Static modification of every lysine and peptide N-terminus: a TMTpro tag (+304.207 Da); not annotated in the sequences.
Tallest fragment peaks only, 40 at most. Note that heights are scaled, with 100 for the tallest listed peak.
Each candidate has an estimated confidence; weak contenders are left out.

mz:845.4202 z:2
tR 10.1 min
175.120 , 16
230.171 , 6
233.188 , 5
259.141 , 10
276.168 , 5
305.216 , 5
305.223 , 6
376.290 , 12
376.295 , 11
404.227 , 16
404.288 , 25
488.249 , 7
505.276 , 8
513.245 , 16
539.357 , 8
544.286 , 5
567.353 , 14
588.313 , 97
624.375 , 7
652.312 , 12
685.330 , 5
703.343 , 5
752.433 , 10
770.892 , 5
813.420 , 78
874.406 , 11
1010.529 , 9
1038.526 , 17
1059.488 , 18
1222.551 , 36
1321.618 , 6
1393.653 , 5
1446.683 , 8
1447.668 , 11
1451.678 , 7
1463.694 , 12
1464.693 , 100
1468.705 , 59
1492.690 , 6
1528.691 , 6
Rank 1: VYGQGGGDM[Oxidation]TQTR
Chance of being right: 0.99
PTMs: oxidation on M9
Error: +8.6 ppm
Explained intensity: 60%
Backbone bonds with an ion: 9 of 12
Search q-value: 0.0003
Measured neutral mass: 1688.826 Da
Residues whose order the peaks leave open: G5-D8
What each peak is:
y5-CH4SO: 588.31
precursor-CH4SO²⁺: 813.42
y12-CH4SO: 1222.55
b1: 404.29
y11-CH4SO: 1059.49
b8: 1038.53
y3: 404.23
y1: 175.12
b2: 567.35
y5: 652.31
a1: 376.29
y9-CH4SO: 874.41
b4: 752.43
y2-NH3: 259.14
a8: 1010.53
y4: 505.28
a2: 539.36
b3: 624.38
y4-NH3: 488.25
whole tag: 305.22
y2: 276.17
y6-CH4SO: 703.34

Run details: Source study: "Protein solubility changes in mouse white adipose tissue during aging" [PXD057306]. The sample is from Mus musculus. The sample: run type: fraction series; material: white adipose tissue; fraction: basic pH reverse phase fraction 19. Proteins were subjected to digestion with trypsin. Instrument: Q Exactive HF, HCD.